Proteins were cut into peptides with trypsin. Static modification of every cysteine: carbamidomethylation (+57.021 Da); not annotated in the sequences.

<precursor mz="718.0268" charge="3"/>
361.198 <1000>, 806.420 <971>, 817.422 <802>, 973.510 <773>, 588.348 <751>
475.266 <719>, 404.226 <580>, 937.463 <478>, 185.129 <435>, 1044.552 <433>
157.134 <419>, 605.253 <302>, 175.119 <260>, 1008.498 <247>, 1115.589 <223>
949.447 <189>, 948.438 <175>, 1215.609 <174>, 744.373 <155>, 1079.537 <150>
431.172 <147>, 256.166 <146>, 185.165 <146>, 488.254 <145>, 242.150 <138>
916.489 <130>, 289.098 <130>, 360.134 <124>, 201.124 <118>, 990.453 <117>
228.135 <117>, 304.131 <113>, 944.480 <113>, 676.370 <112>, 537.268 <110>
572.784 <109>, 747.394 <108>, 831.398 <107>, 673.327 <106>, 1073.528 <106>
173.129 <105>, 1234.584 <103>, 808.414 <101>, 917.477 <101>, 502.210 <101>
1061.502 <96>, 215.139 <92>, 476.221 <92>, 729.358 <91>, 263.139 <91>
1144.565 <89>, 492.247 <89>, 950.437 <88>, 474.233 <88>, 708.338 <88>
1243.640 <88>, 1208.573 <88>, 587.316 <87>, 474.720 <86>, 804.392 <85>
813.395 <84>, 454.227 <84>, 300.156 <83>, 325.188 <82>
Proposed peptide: MKDLNAASLEAAMSMIAGTAR
Reliability: weak
Close rivals: MKDLNAASIEAAMSMIAGTAR [weak]
Leucine and isoleucine cannot be told apart here.
Neutral mass: 2151.059 Da
Peaks accounted for for the leading candidate:
- y1, 175.12
- y4, 404.23
- y5, 475.27
- y6, 588.35
- y8, 806.42
- y9, 937.46
- y10, 1008.50
- y11, 1079.54
- y12, 1208.57
- b4, 488.25
- b6, 673.33
- b7, 744.37
- b8, 831.40
- b9, 944.48
- b10, 1073.53
- b10^2+, 537.27
- b11, 1144.57
- b11^2+, 572.78
- b12, 1215.61
- b8-H2O, 813.40
- b14-H2O^2+, 708.34
- internal SL-CO, 173.13
- internal SL, 201.12
- internal LN, 228.14
- internal IAG, 242.15
Likely also present: ALASYVAACQAAGVVIEDWR/3 at m/z 717.36, with b2 185.13, b3 256.17, y2 361.20, b7 676.37, y6 817.42, y7 916.49, y8 973.51, y9 1044.55, y10 1115.59, b13 1234.58, y11 1243.64